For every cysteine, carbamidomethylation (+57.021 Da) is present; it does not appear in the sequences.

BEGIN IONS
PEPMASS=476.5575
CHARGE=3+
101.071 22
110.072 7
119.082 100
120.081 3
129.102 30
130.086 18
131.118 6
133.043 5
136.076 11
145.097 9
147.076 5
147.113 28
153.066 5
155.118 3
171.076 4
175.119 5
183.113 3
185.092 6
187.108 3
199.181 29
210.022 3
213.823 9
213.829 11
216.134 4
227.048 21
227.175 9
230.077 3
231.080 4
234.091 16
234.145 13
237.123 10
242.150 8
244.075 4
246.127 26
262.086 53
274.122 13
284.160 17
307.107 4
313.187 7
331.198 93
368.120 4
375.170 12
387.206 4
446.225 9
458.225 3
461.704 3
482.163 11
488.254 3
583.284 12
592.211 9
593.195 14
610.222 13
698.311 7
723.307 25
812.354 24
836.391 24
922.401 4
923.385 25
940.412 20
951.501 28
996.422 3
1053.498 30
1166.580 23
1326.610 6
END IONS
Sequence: TCLLQNDHDPSK
Estimated confidence: 99%
Competing matches: n/a
Modifications: only the fixed ones
Formula: C58H94N18O22S
Theoretical neutral mass: 1426.6511 Da
Bonds covered: 11 of 11
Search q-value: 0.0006
Order not fixed by the main ion series: none
Matched peaks:
101.071,Imm-Q
110.072,Imm-H
129.102,y1-H2O
130.086,y1-NH3
133.043,Imm-C(cam)
147.113,y1
185.092,int. PS
199.181,int. LL-CO
216.134,y2-H2O
227.175,int. LL
230.077,int. ND
234.091,a2
234.145,y2
242.150,int. LQ
244.075,b2-H2O
246.127,int. CL-CO
262.086,b2
274.122,int. CL
313.187,y3-H2O
331.198,y3
368.120,int. DHD
375.170,b3
387.206,int. CLL
446.225,y4
461.704,y8-H2O++
482.163,int. NDHD
488.254,b4
583.284,y5
698.311,y6
812.354,y7
922.401,y8-H2O
923.385,y8-NH3
940.412,y8
1053.498,y9
1166.580,y10
1326.610,y11

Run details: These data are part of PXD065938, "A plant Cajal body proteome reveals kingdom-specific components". Biological source: Nicotiana benthamiana. Sample details: material: leaf; extract: streptavidin-enriched biotinylated proteins; treatment: biotin labelling; method: Q Exactive HF, top7; pooled peak list. The digesting enzyme was trypsin. Fragment peaks have been charge-reduced to 1+ wherever their charge could be determined.